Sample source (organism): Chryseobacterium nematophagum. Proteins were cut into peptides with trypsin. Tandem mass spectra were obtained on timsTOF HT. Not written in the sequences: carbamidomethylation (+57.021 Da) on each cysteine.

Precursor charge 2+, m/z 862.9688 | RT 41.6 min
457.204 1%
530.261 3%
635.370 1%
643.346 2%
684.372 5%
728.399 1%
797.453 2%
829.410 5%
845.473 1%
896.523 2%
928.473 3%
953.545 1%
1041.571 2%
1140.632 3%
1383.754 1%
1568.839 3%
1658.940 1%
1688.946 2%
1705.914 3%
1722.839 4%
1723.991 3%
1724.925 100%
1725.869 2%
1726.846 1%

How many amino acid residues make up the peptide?
Peptide length = 16 residues.

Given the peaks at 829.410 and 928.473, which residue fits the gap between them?
It works out to 99.063, which fits valine (V) (residue mass 99.068).

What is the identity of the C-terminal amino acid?
K, that is, lysine.

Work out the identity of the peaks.
530.261 -> y4, 643.346 -> y5, 829.410 -> y7, 928.473 -> y8, 1041.571 -> y9, 1140.632 -> y10, 1383.754 -> y12, 1568.839 -> y14, 457.204 -> b5, 684.372 -> b7, 797.453 -> b8, 896.523 -> b9, 953.545 -> b10, 1724.925 -> parent

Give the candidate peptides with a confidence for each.
GVNADKVIVGEIGYYK
Confidence: firm

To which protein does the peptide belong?
M13 family peptidase (D1632_14295, A0A3M7L7M8), residues 278 to 293; the same sequence is also encoded elsewhere (other genes: 1).